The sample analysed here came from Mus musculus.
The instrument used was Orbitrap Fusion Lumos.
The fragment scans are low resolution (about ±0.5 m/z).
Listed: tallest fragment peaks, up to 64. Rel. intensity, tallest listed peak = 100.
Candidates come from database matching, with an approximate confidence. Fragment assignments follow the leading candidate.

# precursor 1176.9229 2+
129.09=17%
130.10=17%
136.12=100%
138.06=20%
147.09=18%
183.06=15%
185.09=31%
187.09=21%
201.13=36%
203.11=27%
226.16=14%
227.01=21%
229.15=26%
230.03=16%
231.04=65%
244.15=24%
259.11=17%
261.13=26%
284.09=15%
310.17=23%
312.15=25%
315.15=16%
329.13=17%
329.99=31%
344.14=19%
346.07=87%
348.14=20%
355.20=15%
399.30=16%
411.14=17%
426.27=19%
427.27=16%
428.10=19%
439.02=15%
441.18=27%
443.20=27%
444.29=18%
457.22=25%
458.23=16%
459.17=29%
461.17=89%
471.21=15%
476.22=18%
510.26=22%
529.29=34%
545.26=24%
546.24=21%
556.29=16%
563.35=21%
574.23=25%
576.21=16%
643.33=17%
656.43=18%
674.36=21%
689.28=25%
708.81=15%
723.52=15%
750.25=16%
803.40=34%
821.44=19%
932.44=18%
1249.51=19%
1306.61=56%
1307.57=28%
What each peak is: y1+ (147.09), y4+ (476.22), y5+ (643.33), b2+ (231.04), b3+ (346.07), b4+ (461.17), b5+ (574.23), b6+ (689.28), y1-H2O+ (129.09), y2-NH3+ (201.13), y5-H3PO4+ (545.26), y6-H3PO4+ (674.36), y7-H3PO4+ (803.40), y8-H3PO4+ (932.44), y11-H3PO4+ (1249.51), y12-H3PO4+ (1306.61), b4-H2O+ (443.20), b5-H2O+ (556.29), a2+ (203.11), y3-H2O+ or b3-NH3+ (329.13), y12-H3PO4+ M+1 (1307.57)
Ranking:
#1 DDDDIDLFGSDDEEES(ph)EEAK (0.60)
#2 DDDDIDLFGS(ph)DDEEESEEAK (0.40)
The doubt is over which residue is modified.
Taxon: Mus musculus